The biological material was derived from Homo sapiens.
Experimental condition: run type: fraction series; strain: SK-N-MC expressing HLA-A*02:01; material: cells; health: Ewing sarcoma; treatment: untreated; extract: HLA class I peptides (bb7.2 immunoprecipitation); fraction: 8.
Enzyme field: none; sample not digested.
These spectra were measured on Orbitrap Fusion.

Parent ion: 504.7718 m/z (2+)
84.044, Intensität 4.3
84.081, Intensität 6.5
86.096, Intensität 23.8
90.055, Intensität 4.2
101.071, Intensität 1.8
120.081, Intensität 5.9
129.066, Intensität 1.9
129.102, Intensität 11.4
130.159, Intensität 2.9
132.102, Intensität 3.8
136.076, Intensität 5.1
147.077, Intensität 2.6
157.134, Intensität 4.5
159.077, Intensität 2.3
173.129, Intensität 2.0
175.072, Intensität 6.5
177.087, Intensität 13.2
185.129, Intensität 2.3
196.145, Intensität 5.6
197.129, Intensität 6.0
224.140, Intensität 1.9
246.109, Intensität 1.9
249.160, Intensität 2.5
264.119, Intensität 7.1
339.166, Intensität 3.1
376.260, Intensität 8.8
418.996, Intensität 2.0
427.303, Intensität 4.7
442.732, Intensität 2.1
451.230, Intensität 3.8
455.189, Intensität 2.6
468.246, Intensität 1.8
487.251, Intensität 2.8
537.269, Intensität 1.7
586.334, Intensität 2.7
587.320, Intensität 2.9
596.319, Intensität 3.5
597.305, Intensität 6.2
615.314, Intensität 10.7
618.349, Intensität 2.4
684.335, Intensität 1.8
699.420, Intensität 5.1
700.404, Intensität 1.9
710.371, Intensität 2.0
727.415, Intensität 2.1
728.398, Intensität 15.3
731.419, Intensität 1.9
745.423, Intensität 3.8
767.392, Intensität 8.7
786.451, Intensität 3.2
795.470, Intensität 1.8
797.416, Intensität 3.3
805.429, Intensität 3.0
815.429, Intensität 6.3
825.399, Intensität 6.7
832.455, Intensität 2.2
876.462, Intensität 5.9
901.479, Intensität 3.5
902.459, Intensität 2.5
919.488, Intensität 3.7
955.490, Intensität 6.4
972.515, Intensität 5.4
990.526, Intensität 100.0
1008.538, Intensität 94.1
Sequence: QLDKFISSA (secure, 99%)
Elemental formula: C45H73N11O15
Mass error: +0.3 ppm
Share of listed intensity explained: 48%
Bonds covered: 4 of 8
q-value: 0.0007
Source protein: Coiled-coil domain-containing protein 106 (CCDC106, Q9BWC9)
Position in protein: 92-100
Precursor neutral mass: 1007.529 Da
Residues whose order the peaks leave open: Q1-L2, D3-I6
Annotation:
84.044, Intensität 4.3 "imm Q-NH3"
84.081, Intensität 6.5 "imm K-NH3"
86.096, Intensität 23.8 "imm L/I"
90.055, Intensität 4.2 "y1"
101.071, Intensität 1.8 "a1"
120.081, Intensität 5.9 "imm F"
129.066, Intensität 1.9 "none"
129.102, Intensität 11.4 "none"
130.159, Intensität 2.9 "none"
132.102, Intensität 3.8 "none"
136.076, Intensität 5.1 "none"
147.077, Intensität 2.6 "none"
157.134, Intensität 4.5 "none"
159.077, Intensität 2.3 "y2-H2O"
173.129, Intensität 2.0 "none"
175.072, Intensität 6.5 "none"
177.087, Intensität 13.2 "y2"
185.129, Intensität 2.3 "none"
196.145, Intensität 5.6 "none"
197.129, Intensität 6.0 "none"
224.140, Intensität 1.9 "b2-H2O"
246.109, Intensität 1.9 "y3-H2O"
249.160, Intensität 2.5 "none"
264.119, Intensität 7.1 "y3"
339.166, Intensität 3.1 "b3-H2O"
376.260, Intensität 8.8 "none"
418.996, Intensität 2.0 "none"
427.303, Intensität 4.7 "none"
442.732, Intensität 2.1 "none"
451.230, Intensität 3.8 "none"
455.189, Intensität 2.6 "none"
468.246, Intensität 1.8 "b4-NH3"
487.251, Intensität 2.8 "none"
537.269, Intensität 1.7 "none"
586.334, Intensität 2.7 "none"
587.320, Intensität 2.9 "none"
596.319, Intensität 3.5 "none"
597.305, Intensität 6.2 "none"
615.314, Intensität 10.7 "b5-NH3"
618.349, Intensität 2.4 "none"
684.335, Intensität 1.8 "none"
699.420, Intensität 5.1 "none"
700.404, Intensität 1.9 "none"
710.371, Intensität 2.0 "none"
727.415, Intensität 2.1 "b6-H2O"
728.398, Intensität 15.3 "b6-NH3"
731.419, Intensität 1.9 "none"
745.423, Intensität 3.8 "b6"
767.392, Intensität 8.7 "y7"
786.451, Intensität 3.2 "none"
795.470, Intensität 1.8 "none"
797.416, Intensität 3.3 "none"
805.429, Intensität 3.0 "none"
815.429, Intensität 6.3 "b7-NH3"
825.399, Intensität 6.7 "none"
832.455, Intensität 2.2 "b7"
876.462, Intensität 5.9 "none"
901.479, Intensität 3.5 "b8-H2O"
902.459, Intensität 2.5 "b8-NH3"
919.488, Intensität 3.7 "b8"
955.490, Intensität 6.4 "none"
972.515, Intensität 5.4 "none"
990.526, Intensität 100.0 "none"
1008.538, Intensität 94.1 "parent"